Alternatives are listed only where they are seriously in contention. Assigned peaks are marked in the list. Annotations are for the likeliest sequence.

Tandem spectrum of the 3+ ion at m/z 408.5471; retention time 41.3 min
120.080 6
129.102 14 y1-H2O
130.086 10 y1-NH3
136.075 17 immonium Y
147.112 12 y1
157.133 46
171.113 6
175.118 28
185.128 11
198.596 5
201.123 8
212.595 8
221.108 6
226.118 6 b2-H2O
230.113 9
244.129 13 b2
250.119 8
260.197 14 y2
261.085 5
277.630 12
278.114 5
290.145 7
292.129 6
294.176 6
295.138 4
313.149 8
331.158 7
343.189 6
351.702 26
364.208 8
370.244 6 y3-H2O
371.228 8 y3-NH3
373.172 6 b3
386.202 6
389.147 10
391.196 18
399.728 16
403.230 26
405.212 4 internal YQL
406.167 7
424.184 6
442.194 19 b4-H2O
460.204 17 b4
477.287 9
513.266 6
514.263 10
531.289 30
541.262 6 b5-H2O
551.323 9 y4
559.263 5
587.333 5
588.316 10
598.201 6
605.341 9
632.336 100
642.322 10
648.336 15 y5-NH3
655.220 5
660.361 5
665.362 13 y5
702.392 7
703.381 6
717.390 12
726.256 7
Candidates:
1) KDESVNYQLK, probability 0.99
Chemical formula: C53H86N14O19 | Precursor neutral mass: 1222.619 Da | Residues the ladder does not order: K1-D2, Y7-Q8

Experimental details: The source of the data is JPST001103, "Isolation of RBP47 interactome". The sample was prepared from Arabidopsis thaliana. The sample: material: leaf; extract: anti-GFP immunoprecipitate, on-bead tryptic digest. The proteins underwent trypsin digestion. Source instrument: LTQ Orbitrap.